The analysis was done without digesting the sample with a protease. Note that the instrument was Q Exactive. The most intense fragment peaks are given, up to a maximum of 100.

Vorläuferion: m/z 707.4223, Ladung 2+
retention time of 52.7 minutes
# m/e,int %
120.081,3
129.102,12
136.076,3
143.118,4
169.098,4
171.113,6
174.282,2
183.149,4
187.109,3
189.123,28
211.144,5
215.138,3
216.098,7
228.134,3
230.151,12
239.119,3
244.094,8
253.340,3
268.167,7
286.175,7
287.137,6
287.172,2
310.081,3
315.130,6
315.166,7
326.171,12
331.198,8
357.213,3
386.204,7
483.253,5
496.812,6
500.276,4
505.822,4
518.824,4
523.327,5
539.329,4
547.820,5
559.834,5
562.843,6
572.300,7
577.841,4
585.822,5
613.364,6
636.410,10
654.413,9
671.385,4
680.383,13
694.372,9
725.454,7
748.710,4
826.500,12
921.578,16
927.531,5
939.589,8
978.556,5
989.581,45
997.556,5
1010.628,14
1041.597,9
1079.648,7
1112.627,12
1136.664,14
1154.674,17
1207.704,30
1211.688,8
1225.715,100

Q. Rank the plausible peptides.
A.
- TKTPIIATLASGAVA	confident, 99%

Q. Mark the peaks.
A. 189.123 = y2 | 230.151 = b2 | 331.198 = b3 | 654.413 = b6 | 725.454 = b7 | 826.500 = b8 | 939.589 = b9 | 1010.628 = b10 | 505.822 = b10^2+ | 1154.674 = b12 | 577.841 = b12^2+ | 1225.715 = b13 | 613.364 = b13^2+ | 171.113 = y2-H2O | 386.204 = y5-H2O | 671.385 = y8-H2O | 523.327 = b5-H2O | 636.410 = b6-H2O | 921.578 = b9-H2O | 496.812 = b10-H2O^2+ | 1079.648 = b11-H2O | 1136.664 = b12-H2O | 1207.704 = b13-H2O | 183.149 = internal-PI-CO | 211.144 = internal-PI | 215.138 = internal-TL | 216.098 = internal-ASG | 228.134 = internal-GAV | 268.167 = internal-IAT-H2O | 286.175 = internal-IAT | 287.137 = internal-ASGA | 315.166 = internal-SGAV | 357.213 = internal-ATLA

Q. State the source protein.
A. High affinity cationic amino acid transporter 1 (SLC7A1, P30825), residues 382 to 396.